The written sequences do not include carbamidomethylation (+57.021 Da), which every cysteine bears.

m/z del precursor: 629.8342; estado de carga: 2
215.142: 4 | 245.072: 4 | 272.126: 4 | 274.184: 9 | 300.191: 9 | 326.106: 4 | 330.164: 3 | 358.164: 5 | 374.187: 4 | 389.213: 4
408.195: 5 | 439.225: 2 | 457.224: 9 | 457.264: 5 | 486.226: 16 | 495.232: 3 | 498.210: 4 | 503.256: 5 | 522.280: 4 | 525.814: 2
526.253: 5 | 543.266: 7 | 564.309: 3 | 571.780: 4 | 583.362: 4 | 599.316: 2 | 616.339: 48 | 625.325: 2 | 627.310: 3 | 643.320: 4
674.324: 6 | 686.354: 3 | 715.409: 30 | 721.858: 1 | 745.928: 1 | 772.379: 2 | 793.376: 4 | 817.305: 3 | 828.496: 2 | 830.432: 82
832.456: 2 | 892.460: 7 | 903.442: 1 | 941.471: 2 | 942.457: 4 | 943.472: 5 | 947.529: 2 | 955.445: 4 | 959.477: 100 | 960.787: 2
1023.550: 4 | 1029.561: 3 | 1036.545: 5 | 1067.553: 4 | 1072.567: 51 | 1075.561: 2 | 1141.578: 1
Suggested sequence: SVIEDVINDVR
P(correct): 0.99
Modifications: none
Precursor error: -2.1 ppm
Explained intensity: 74%
Bonds covered: 8 of 10
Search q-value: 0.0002
Species: Mus musculus
Observed mass: 1257.654 Da
Fragment assignments:
mz,ion
274.184,y2
389.213,y3
503.256,y4
616.339,y5
715.409,y6
830.432,y7
959.477,y8
1072.567,y9
300.191,b3
643.320,b6
486.226,y4-NH3
599.316,y5-NH3
941.471,y8-H2O
942.457,y8-NH3
526.253,b5-H2O
625.325,b6-H2O
457.224,internal-VIED

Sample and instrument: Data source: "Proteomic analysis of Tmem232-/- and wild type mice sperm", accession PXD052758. The sample comes from Mus musculus. The study asks how loss of the transmembrane protein TMEM232 causes immotile, malformed sperm and male infertility in mice. Sperm from caudal epididymides of three Tmem232 knockout and three wild-type adult mice were compared by TMT-labelled quantitative proteomics. Sample details: material: sperm from caudal epididymis; time: 8 weeks old; multiplexed genotypes: Tmem232 knockout and wild type. The peptides come from proteins digested with trypsin. Analysis was carried out on timsTOF Pro. Fragments with a clear isotope pattern were recalculated as singly charged ions.